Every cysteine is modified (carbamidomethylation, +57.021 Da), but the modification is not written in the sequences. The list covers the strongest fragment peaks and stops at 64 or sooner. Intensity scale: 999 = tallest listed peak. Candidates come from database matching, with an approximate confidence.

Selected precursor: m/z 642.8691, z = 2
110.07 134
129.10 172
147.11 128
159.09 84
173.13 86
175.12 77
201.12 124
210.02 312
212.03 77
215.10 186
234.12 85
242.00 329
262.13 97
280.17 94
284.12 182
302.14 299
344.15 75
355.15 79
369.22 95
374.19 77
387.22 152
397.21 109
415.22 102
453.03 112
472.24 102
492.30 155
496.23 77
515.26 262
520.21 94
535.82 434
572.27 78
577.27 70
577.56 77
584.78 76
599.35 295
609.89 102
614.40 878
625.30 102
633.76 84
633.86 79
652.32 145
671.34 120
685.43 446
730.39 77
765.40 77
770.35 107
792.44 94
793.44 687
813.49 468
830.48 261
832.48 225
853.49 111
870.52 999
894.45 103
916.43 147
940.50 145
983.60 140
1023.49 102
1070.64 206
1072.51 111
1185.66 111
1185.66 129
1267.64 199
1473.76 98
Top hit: VDSLGQAPTLKR, confident
Monoisotopic mass: 1283.7197 Da | Precursor error: +3.0 ppm | Matched intensity: 48% | Observed mass: 1283.724 Da | Residues the ladder does not order: P8-K11
Peak identities:
int SL-28 173.13
y(1) 175.12
int SL 201.12
b(2) 215.10
b(3)-18 284.12
b(3) 302.14
a(4) 387.22
b(4)-18 397.21
b(4) 415.22
b(5) 472.24
y(9)^2 492.30
y(10)^2 535.82
y(5) 614.40
parent-18^2 633.86
b(7) 671.34
y(6) 685.43
y(7) 813.49
y(8)-17 853.49
y(8) 870.52
y(9) 983.60
y(10) 1070.64
y(11) 1185.66

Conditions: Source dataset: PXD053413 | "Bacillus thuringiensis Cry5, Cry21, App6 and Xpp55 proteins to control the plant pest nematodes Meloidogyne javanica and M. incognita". Species of origin: Bacillus thuringiensis. Digestion was done with trypsin. Acquisition instrument: TripleTOF 6600.